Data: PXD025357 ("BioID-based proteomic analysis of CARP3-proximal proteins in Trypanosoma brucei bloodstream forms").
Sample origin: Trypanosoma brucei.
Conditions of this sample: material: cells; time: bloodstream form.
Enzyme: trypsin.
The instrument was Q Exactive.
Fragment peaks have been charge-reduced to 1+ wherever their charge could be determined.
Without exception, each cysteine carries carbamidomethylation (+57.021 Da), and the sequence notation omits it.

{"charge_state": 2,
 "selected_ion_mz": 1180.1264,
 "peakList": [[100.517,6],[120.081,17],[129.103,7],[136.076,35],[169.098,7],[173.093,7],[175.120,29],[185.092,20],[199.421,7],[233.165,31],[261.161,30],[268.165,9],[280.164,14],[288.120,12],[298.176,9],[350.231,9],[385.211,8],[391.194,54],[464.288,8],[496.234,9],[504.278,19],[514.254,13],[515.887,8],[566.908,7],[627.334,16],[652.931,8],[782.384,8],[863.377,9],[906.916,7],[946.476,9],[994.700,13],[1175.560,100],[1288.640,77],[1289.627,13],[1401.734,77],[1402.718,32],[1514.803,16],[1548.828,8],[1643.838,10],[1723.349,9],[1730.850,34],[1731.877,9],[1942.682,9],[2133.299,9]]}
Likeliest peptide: LFAPSISEILLNDEEALLSER, probability 99%
Modified residues: none
Precursor error: +2.7 ppm
Intensity explained: 66%
Backbone bonds with an ion: 10 of 20
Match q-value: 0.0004
From protein: DUF676 domain-containing protein (Tb08.26A17.800, Q57XB7)
Fragment annotation: y1 175.120, y3 391.194, y4 504.278, y8 946.476, y10 1175.560, y11 1288.640, y12 1401.734, y13 1514.803, y14 1643.838, b2 261.161, a2 233.165, internal AP 169.098, internal PS 185.092, internal PSI-H2O 280.164, internal PSI 298.176, internal PSIS 385.211, internal PSISE 514.254, internal PSISEI 627.334, imm. F 120.081